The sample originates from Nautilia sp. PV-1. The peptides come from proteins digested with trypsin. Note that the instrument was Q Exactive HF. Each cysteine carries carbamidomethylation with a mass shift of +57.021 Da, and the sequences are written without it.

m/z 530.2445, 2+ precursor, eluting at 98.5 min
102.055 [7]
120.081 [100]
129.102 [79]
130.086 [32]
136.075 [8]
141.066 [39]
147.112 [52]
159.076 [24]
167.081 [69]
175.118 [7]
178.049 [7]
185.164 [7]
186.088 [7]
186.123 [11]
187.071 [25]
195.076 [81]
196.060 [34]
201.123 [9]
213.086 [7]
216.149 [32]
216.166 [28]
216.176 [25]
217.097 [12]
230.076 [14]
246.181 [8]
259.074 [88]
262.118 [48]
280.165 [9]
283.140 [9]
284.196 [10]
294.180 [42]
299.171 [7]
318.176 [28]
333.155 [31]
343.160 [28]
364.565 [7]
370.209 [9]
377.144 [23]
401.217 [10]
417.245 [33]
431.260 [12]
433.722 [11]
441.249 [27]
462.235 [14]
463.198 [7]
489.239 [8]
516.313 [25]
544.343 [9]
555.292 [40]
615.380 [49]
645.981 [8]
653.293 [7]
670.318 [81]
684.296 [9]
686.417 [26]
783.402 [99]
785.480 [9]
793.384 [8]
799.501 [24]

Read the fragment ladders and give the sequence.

Precursor record: m/z 530.2445 | charge 2+ | neutral mass 1058.474 Da.

Start at 19.018 (water plus a proton) and follow the y series from the C-terminus:
y1 147.112: +128.094 = K
y2 294.180: +147.068 = F
y3 441.249: +147.069 = F
y4 555.292: +114.043 = N
y5 670.318: +115.026 = D
y6 783.402: +113.084 = L/I
From the last y ion up to MH+: 276.08 = a gap that fits E + M(+15.99) (order open)

Combined: [276.08 Da]LDNFFK. These steps give only the mass of each gap. I and L are not distinguished.

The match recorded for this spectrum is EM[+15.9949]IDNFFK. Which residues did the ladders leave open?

EM[+15.9949] weighs 276.078, for the gap of 276.08.
Whole peptide: calculated 1058.474 Da, measured 1058.474.

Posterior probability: 99%
Peak identities: 147.112 -> y1 +K; 294.180 -> y2 +F; 441.249 -> y3 +F; 555.292 -> y4 +N; 670.318 -> y5 +D; 783.402 -> y6 +I; 129.102 -> y1-18; 130.086 -> y1-17; 653.293 -> y5-17; 213.086 -> b2-64; 259.074 -> b2-18; 102.055 -> a1; 343.160 -> internal-IDN; 377.144 -> internal-DNF; 120.081 -> imm(F)